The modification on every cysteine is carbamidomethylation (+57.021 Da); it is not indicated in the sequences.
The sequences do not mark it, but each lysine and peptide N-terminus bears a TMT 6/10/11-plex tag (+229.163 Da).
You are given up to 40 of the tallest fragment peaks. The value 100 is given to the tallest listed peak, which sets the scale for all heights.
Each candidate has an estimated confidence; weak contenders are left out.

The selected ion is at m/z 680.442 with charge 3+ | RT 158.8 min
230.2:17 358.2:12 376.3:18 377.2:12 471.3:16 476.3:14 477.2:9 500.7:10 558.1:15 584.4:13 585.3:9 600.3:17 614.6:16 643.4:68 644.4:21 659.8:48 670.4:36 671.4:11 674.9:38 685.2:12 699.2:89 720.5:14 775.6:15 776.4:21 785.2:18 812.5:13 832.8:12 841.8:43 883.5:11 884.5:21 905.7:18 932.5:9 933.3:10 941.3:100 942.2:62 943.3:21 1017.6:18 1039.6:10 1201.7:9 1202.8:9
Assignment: QLEVILNKPGLK
Estimated confidence: high
Elemental formula: C86[13C]12H170N19[15N]3O23
Calculated monoisotopic mass: 2038.3123 Da
Intensity explained: 41%
Bond coverage: 8 of 11
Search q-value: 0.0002
Organism: Rattus norvegicus
Precursor neutral mass: 2038.304 Da
Order not fixed by the main ion series: V4-I5, P9-L11
Fragment assignments: [(358.2, "b1"), (376.3, "y1"), (471.3, "b2"), (558.1, "y6(2+)"), (600.3, "b3"), (614.6, "y7(2+)"), (643.4, "y4"), (644.4, "y4 iso1"), (699.2, "b8(2+)"), (720.5, "y9(2+)"), (785.2, "y10(2+)"), (812.5, "b5"), (832.8, "b11(2+) or y11-H2O(2+)"), (841.8, "y11(2+)"), (1039.6, "b7")]

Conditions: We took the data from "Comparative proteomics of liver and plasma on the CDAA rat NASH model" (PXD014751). Sample species: Rattus norvegicus. Sample conditions: strain: Han Wistar (RjHan:WI); time: 12 weeks on diet; diet: CDAA and CSAA animals mixed in one TMT plex. Digestion enzyme: trypsin. The fragmentation method was CID, and the measurements were made on Orbitrap Fusion Lumos. Fragments were measured at unit resolution, so match them within 0.5 m/z.